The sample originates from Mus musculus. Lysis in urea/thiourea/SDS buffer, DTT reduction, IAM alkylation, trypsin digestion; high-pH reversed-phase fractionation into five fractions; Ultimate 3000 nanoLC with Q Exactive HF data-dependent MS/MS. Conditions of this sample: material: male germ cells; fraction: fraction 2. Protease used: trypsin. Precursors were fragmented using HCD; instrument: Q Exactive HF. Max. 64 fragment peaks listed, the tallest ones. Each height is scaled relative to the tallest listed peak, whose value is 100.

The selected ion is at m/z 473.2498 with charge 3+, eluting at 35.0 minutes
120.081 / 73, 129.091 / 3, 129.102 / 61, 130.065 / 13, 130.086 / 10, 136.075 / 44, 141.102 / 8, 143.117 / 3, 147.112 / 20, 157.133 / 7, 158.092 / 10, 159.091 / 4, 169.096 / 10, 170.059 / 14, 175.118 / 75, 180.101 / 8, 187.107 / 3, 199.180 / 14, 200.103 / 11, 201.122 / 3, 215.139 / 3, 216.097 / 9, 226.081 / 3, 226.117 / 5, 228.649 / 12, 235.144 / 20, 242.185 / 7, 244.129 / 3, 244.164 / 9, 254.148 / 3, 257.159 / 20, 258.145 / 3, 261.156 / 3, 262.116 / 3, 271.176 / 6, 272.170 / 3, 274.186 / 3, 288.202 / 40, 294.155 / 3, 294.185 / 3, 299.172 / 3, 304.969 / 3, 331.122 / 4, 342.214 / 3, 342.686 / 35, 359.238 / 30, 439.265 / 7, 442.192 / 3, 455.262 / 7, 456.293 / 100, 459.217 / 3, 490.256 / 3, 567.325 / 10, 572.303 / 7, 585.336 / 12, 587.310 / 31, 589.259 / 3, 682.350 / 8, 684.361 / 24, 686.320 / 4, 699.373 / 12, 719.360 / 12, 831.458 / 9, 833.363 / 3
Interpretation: IKDTNFNEPAIR
Confidence in the match: 98%
Modified residues: none; Molecular formula: C62H100N18O20; Matched intensity: 52%; Backbone bonds with an ion: 8 of 11; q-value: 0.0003; From protein: NACHT, LRR and PYD domains-containing protein 4F (Nlrp4f, Q66X05); Taxon: Mus musculus; Measured neutral mass: 1416.728 Da
Peak identities: 175.118 = y1; 288.202 = y2; 359.238 = y3; 456.293 = y4; 228.649 = y4++; 585.336 = y5; 699.373 = y6; 242.185 = b2; 572.303 = b5; 719.360 = b6; 158.092 = y1-NH3; 271.176 = y2-NH3; 342.214 = y3-NH3; 439.265 = y4-NH3; 567.325 = y5-H2O; 682.350 = y6-NH3; 141.102 = internal PA-CO; 169.096 = internal PA; 216.097 = internal TN; 244.129 = internal KD; 262.116 = internal NF; 331.122 = internal DTN; 459.217 = internal KDTN; 120.081 = imm F